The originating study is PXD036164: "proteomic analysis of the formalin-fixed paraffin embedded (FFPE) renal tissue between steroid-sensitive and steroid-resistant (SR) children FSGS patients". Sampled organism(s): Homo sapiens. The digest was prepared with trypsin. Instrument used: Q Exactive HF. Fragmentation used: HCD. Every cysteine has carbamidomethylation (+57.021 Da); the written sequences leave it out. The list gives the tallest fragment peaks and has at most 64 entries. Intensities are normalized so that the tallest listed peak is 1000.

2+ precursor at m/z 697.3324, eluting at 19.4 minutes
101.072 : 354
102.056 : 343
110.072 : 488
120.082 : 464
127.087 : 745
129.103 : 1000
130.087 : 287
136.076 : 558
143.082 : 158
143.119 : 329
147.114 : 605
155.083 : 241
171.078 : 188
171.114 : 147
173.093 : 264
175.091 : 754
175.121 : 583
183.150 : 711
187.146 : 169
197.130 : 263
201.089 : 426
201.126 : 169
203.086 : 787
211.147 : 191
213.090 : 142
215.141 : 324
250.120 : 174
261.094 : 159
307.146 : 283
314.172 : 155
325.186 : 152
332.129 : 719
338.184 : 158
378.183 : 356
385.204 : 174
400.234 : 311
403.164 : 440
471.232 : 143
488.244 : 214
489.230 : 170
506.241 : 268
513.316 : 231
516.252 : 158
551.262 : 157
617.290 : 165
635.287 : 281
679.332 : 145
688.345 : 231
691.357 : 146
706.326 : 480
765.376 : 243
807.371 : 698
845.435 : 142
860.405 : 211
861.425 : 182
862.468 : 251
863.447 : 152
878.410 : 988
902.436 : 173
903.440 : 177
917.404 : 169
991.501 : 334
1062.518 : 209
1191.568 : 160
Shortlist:
* AMEALATAEQACK (99%)
Elemental formula: C56H96N16O21S2; Calculated monoisotopic mass: 1392.6377 Da; Matched intensity: 49%; Backbone bonds with an ion: 11 of 12; Species: Homo sapiens; Precursor neutral mass: 1392.650 Da; Order not fixed by the main ion series: A1-M2
Ion assignments:
101.072 : 354 [imm(Q)]
102.056 : 343 [imm(E)]
110.072 : 488 [n/a]
120.082 : 464 [n/a]
127.087 : 745 [n/a]
129.103 : 1000 [y1-H2O]
130.087 : 287 [y1-NH3]
136.076 : 558 [n/a]
143.082 : 158 [n/a]
143.119 : 329 [n/a]
147.114 : 605 [y1]
155.083 : 241 [n/a]
171.078 : 188 [n/a]
171.114 : 147 [n/a]
173.093 : 264 [n/a]
175.091 : 754 [a2]
175.121 : 583 [n/a]
183.150 : 711 [n/a]
187.146 : 169 [n/a]
197.130 : 263 [n/a]
201.089 : 426 [n/a]
201.126 : 169 [n/a]
203.086 : 787 [b2]
211.147 : 191 [n/a]
213.090 : 142 [n/a]
215.141 : 324 [n/a]
250.120 : 174 [n/a]
261.094 : 159 [n/a]
307.146 : 283 [y2]
314.172 : 155 [internal EAL]
325.186 : 152 [n/a]
332.129 : 719 [b3]
338.184 : 158 [n/a]
378.183 : 356 [y3]
385.204 : 174 [n/a]
400.234 : 311 [n/a]
403.164 : 440 [b4]
471.232 : 143 [n/a]
488.244 : 214 [n/a]
489.230 : 170 [n/a]
506.241 : 268 [y4]
513.316 : 231 [n/a]
516.252 : 158 [b5]
551.262 : 157 [n/a]
617.290 : 165 [n/a]
635.287 : 281 [y5]
679.332 : 145 [n/a]
688.345 : 231 [b7]
691.357 : 146 [n/a]
706.326 : 480 [y6]
765.376 : 243 [n/a]
807.371 : 698 [y7]
845.435 : 142 [n/a]
860.405 : 211 [y8-H2O]
861.425 : 182 [n/a]
862.468 : 251 [n/a]
863.447 : 152 [n/a]
878.410 : 988 [y8]
902.436 : 173 [n/a]
903.440 : 177 [n/a]
917.404 : 169 [n/a]
991.501 : 334 [y9]
1062.518 : 209 [y10]
1191.568 : 160 [y11]